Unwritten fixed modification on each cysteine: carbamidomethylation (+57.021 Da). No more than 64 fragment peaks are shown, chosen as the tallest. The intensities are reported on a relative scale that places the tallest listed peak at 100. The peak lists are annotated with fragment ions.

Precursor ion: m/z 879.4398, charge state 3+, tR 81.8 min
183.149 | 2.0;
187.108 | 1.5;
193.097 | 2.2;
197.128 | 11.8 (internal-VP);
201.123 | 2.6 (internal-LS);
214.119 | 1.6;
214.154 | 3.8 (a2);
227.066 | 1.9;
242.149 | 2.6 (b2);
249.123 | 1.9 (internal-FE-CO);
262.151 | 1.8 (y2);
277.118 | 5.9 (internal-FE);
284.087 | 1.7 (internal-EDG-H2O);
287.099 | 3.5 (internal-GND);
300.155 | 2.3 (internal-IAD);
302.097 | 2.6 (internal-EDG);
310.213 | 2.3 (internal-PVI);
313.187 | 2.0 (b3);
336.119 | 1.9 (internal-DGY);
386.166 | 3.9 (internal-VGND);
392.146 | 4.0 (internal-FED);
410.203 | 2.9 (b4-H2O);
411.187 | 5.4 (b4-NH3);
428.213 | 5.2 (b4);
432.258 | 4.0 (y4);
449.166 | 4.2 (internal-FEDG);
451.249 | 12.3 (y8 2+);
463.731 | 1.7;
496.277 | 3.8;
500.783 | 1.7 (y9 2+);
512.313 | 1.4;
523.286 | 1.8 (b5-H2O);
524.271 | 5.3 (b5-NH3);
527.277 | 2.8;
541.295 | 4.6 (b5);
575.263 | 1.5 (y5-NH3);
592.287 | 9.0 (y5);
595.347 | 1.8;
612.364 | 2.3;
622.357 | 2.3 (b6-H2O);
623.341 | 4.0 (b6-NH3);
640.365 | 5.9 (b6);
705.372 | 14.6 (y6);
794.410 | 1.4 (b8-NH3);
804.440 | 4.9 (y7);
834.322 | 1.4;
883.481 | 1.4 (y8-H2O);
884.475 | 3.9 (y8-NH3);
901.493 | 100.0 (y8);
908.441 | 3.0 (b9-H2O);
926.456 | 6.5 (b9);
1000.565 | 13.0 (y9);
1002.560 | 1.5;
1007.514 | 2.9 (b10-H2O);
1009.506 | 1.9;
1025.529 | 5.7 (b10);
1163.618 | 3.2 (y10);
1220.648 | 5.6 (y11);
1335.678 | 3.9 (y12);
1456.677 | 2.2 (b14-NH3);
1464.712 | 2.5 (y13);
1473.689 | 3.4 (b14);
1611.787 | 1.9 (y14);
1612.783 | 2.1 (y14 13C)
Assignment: QIADIVGNDVFEDGYVPVICGLSR
Confidence: near certain, 99%
PTMs: only the fixed ones
Calculated mass: 2635.2952 Da
Protein match: 2-isopropylmalate synthase (PTTT1_LOCUS46617, A0A8J9SG73)
Protein's organism: Phaeodactylum tricornutum
Neutral mass: 2635.298 Da
Residues the ladder does not order: Q1-I2, G7-D9, G21-L22, S23-R24

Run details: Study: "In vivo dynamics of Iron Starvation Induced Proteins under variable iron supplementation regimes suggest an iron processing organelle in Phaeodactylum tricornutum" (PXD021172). Sample source (organism): Phaeodactylum tricornutum. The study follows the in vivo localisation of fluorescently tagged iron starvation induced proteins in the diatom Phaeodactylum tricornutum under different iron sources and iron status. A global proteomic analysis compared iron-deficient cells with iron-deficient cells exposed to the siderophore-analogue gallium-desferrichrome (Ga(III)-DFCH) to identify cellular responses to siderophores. Recorded for this sample: material: cells. Enzyme: trypsin. What were the spectra measured on? Q Exactive Plus.